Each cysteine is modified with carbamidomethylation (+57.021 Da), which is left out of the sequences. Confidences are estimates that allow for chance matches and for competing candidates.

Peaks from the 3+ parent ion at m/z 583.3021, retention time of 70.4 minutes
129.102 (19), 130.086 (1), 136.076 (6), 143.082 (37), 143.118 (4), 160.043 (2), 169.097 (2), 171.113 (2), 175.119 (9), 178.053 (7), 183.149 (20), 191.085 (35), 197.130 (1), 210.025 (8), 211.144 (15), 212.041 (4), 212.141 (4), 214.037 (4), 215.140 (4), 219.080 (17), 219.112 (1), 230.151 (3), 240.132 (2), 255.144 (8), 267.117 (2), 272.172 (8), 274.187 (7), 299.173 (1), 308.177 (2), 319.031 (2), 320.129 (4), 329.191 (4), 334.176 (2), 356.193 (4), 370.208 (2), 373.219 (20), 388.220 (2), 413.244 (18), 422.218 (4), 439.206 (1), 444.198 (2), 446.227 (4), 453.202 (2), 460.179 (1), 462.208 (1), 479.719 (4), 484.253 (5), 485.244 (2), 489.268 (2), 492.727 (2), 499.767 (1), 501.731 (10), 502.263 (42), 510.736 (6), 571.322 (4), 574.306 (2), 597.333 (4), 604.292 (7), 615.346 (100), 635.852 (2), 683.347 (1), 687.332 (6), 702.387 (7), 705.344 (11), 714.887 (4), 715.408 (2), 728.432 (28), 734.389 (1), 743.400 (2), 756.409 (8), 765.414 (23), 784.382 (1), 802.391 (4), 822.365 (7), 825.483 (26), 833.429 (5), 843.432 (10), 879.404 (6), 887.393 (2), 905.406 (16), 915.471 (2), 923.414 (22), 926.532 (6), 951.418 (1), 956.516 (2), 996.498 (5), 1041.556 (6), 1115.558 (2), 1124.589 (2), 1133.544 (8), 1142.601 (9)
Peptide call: SMTGTKTDTPILETPR, very strong, 99%
Elemental formula: C73H126N20O27S | Bond coverage: 13 of 15 | From protein: Metal-pseudopaline receptor CntO (fiuA, Q9I648) | Location: 139-154 | Taxon: Pseudomonas aeruginosa | Measured neutral mass: 1746.884 Da | Residues the ladder does not order: S1-M2, G4-T5
Fragment matches: 175.119 -> y1, 183.149 -> PI-28 internal, 191.085 -> a2, 211.144 -> PI internal, 212.141 -> TK-18 internal, 219.080 -> b2, 230.151 -> TK internal, 255.144 -> y2-17, 272.172 -> y2, 299.173 -> y5-18^2, 308.177 -> y5^2, 320.129 -> b3, 356.193 -> y3-17, 373.219 -> y3, 388.220 -> TGTK internal, 413.244 -> y7^2, 446.227 -> TKTD internal, 453.202 -> b9-18^2, 462.208 -> b9^2, 484.253 -> y4-18, 501.731 -> b10-18^2, 502.263 -> y4, 510.736 -> b10^2, 597.333 -> y5-18, 615.346 -> y5, 635.852 -> y11^2, 714.887 -> y13^2, 728.432 -> y6, 756.409 -> y14-18^2, 765.414 -> y14^2, 822.365 -> b8, 825.483 -> y7, 905.406 -> b9-18, 923.414 -> b9, 926.532 -> y8, 1041.556 -> y9, 1124.589 -> y10-18, 1133.544 -> b11, 1142.601 -> y10

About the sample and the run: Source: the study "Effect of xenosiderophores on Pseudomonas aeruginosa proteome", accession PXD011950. Species: Pseudomonas aeruginosa PAO1. Experimental condition: strain: PAO1; material: cell lysate; medium: iron-starvation medium. For digestion, trypsin was used. The spectra were recorded on Q Exactive.